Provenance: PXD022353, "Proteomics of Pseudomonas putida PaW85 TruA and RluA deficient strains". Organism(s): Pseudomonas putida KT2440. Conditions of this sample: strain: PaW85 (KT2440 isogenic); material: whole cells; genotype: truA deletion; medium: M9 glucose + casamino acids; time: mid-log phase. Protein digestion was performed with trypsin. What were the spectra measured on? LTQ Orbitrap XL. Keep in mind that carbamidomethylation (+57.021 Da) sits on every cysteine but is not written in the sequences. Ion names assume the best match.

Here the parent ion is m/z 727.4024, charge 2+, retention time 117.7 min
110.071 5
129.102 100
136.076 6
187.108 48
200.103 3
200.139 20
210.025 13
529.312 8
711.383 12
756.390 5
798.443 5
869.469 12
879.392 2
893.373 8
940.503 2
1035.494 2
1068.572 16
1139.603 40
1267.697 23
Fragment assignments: 187.11 = y2, 756.39 = b6, 869.47 = b7, 940.50 = b8, 1068.57 = b9, 1139.60 = b10, 1267.70 = b11, 200.10 = int(AQ), 200.14 = int(AK)
Best match: ERLEEVIAQAKPA - 99%
Modified residues: none | Precursor mass error: -2.3 ppm | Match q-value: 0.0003 | Protein's organism: Pseudomonas putida | Measured neutral mass: 1452.790 Da